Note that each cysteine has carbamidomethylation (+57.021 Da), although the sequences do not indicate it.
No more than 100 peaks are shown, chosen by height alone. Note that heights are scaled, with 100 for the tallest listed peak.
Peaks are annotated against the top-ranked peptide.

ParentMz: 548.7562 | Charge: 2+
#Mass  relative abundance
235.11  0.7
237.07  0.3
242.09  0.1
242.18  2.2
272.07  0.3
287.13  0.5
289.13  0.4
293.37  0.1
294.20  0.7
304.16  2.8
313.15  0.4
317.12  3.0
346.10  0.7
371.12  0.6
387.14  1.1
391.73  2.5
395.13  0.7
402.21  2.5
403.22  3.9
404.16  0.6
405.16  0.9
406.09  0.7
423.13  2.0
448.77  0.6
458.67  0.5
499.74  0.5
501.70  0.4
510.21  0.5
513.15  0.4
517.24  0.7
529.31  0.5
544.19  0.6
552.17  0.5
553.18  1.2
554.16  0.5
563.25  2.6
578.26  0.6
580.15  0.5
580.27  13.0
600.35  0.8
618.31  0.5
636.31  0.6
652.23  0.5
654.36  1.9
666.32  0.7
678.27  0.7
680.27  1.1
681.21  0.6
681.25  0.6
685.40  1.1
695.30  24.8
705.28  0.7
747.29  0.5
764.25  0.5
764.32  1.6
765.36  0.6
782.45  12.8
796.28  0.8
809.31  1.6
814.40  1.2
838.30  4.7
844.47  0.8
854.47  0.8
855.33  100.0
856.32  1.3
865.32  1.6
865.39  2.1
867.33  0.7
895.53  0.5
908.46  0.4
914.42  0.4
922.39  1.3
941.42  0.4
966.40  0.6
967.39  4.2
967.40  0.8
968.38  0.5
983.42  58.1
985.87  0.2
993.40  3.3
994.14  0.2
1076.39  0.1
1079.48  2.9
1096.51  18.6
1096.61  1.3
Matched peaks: 242.18: b2 | 289.13: internal KC | 304.16: y2 | 402.21: b3 | 404.16: internal KCD | 517.24: b4 | 552.17: internal CDFE | 563.25: y4-NH3 | 580.27: y4 | 678.27: y5-NH3 | 695.30: y5 | 838.30: y6-NH3 | 855.33: y6 | 922.39: b7 | 966.40: y7-NH3 | 983.42: y7 | 1096.51: parent
Putative peptide: IKCDFEER
Reliability: firm, 99%
Precursor error: -3.7 ppm; Intensity explained: 75%; Bond coverage: 6 of 7; Residues whose order the peaks leave open: F5-E6

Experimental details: Source organism: Mus musculus. The digestion used trypsin. The experiment used timsTOF Pro as its mass spectrometer. Note that fragments of known charge are reported as if singly charged.